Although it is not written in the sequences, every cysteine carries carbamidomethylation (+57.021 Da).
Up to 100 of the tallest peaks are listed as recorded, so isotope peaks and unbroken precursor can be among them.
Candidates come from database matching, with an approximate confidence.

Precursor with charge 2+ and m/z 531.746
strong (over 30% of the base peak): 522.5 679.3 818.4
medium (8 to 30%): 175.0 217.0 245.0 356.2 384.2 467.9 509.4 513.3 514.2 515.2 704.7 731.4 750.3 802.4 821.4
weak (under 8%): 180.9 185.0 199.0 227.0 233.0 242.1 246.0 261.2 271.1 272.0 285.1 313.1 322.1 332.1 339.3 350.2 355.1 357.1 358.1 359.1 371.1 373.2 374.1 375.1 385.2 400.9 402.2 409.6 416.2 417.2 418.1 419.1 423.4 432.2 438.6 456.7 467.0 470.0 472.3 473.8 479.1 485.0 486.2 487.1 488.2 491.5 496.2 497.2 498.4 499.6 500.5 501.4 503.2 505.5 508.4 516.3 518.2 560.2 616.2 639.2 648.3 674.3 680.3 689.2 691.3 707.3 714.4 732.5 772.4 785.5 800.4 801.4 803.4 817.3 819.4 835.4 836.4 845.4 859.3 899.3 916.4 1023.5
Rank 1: DESGNWQVK, 99%
Modifications: none
Theoretical neutral mass: 1061.4778 Da
Explained intensity: 33%
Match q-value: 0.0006
Protein: Fumarate hydratase class I (HNR31_003302, A0A7V9Z9D6)
Protein positions: 386-394
Organism: Thermaerobacillus caldiproteolyticus
Observed mass: 1061.477 Da
Labelled peaks:
* 374.1 = y3
* 560.2 = y4
* 674.3 = y5
* 731.4 = y6
* 818.4 = y7
* 245.0 = b2
* 332.1 = b3
* 503.2 = b5
* 689.2 = b6
* 817.3 = b7
* 916.4 = b8
* 356.2 = y3-H2O
* 714.4 = y6-NH3
* 227.0 = b2-H2O
* 371.1 = b4-H2O
* 485.0 = b5-H2O
* 899.3 = b8-NH3
* 217.0 = a2
* 522.5 = p-H2O 2+
* 732.5 = y6 isotope
* 819.4 = y7 isotope

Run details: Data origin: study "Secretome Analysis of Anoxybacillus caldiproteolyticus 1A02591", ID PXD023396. Origin (species): Thermaerobacillus caldiproteolyticus. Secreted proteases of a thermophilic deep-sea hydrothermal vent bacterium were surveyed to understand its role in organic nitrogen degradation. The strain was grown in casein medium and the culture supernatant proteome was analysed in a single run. Sample conditions: strain: 1A02591; material: culture supernatant (secretome); medium: casein medium (0.3% casein, 0.2% yeast extract, artificial seawater, pH 7.5); time: 12 h growth at 55°C; extract: TCA/acetone precipitated proteins, trypsin digest; genome: JAEILW000000000. The proteins were cleaved with trypsin. Spectra were acquired by CID fragmentation; the instrument was LTQ Orbitrap Elite. Fragment masses are of low resolution, good to about 0.5 m/z.